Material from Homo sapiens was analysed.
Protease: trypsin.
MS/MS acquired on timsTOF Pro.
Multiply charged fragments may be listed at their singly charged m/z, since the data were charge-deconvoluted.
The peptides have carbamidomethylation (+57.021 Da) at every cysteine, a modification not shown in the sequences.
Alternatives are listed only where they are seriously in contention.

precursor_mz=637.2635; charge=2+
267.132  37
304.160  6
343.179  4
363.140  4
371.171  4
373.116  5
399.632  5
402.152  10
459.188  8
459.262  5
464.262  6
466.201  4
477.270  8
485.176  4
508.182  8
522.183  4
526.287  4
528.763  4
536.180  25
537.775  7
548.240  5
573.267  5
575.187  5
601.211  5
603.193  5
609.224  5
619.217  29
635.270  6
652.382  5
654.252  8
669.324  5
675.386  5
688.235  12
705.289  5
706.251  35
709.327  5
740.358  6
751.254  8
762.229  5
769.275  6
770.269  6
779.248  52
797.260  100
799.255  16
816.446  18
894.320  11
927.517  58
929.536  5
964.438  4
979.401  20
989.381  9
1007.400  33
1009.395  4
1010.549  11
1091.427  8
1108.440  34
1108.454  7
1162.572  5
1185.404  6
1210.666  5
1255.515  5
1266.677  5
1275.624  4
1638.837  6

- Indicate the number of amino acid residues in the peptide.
  Residues: 10.

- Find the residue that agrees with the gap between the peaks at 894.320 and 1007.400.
  Peak-to-peak difference 113.080; matches leucine or isoleucine (L/I), residue mass 113.084.

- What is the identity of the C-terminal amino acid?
  F (phenylalanine).

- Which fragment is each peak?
  y2 +TF: 267.132
y4 +PI: 477.270
b3 +CPD: 373.116
b4 +Y: 536.180
b6 +TC: 797.260
b7 +P: 894.320
b8 +I: 1007.400
b9 +T: 1108.440
y4-H2O: 459.262
b5-H2O: 619.217
b6-H2O: 779.248
b8-H2O: 989.381
a4: 508.182
a8: 979.401

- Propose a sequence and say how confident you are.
  CPDYTCPITF [99%]

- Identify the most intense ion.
  m/z 797.260 is labelled b6, which refers to the first 6 residues (CPDYTC), charge 1+.

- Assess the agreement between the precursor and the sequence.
  Error -2.4 ppm vs. calculated m/z 637.2650.

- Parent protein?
  Collagen alpha-1(VI) chain (COL6A1, P12109), residues 815 to 824.